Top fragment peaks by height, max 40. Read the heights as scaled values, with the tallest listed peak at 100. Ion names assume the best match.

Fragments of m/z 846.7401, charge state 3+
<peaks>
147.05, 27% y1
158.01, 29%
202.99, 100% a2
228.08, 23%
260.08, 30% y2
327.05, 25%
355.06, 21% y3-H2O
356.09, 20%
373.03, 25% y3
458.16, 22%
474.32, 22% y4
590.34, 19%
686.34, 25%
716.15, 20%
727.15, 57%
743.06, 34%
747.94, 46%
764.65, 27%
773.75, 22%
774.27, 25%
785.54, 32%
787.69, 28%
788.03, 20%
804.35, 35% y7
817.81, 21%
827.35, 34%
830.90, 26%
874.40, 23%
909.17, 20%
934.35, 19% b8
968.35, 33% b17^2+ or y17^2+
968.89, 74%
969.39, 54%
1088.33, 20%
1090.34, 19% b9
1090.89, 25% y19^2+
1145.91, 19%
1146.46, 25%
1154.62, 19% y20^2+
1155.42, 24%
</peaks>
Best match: MVQEDPSFRVETDAESNETIIK
Certainty: good, 90%
Modifications: none
Theoretical neutral mass: 2537.1955 Da
Intensity explained: 31%
Bonds covered: 9 of 21
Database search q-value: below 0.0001
Protein: Elongation factor G 2 (fusA2, Q10W80)
Species: Trichodesmium erythraeum
Residues the ladder does not order: M1-V2, E4-F8, V10-E15, S16-E18

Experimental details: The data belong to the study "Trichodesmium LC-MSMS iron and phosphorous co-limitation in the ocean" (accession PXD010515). The sample was sourced from Trichodesmium erythraeum IMS101. The sample: strain: IMS101. The proteins were cleaved with trypsin. Measured on Orbitrap Fusion. Fragment tolerance: 0.5 m/z.